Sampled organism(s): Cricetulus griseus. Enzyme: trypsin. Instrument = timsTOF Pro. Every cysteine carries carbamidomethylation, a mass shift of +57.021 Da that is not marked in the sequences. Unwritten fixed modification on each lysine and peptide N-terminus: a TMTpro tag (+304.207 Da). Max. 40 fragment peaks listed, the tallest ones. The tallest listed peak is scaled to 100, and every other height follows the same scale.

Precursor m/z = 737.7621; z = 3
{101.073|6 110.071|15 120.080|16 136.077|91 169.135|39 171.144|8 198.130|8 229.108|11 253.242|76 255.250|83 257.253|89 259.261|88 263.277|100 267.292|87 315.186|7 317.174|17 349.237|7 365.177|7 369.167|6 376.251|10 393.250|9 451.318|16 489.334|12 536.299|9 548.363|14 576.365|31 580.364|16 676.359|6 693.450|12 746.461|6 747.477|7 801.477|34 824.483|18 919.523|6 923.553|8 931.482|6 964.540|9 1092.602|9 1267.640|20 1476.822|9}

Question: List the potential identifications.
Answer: AISPQYQPVVMLEK
Confidence in the match: almost certain
Other candidates: none found

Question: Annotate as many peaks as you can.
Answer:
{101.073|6[?] 110.071|15[?] 120.080|16[?] 136.077|91[immonium Y] 169.135|39[?] 171.144|8[?] 198.130|8[?] 229.108|11[?] 253.242|76[?] 255.250|83[?] 257.253|89[?] 259.261|88[?] 263.277|100[?] 267.292|87[?] 315.186|7[?] 317.174|17[?] 349.237|7[?] 365.177|7[?] 369.167|6[?] 376.251|10[b1] 393.250|9[?] 451.318|16[y1] 489.334|12[b2] 536.299|9[?] 548.363|14[?] 576.365|31[b3] 580.364|16[y2] 676.359|6[?] 693.450|12[y3] 746.461|6[?] 747.477|7[?] 801.477|34[b5] 824.483|18[y4] 919.523|6[?] 923.553|8[y5] 931.482|6[?] 964.540|9[b6] 1092.602|9[b7] 1267.640|20[?] 1476.822|9[?]}

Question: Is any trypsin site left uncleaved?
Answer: Missed cleavages: none.

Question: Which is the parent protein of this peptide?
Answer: hyaluronoglucosaminidase (H671_3g8843, A0A061IFA6), residues 1066 to 1079 (not unique: other genes encoding it, 2).

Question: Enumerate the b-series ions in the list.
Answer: b1, b2, b3, b5, b6 and b7.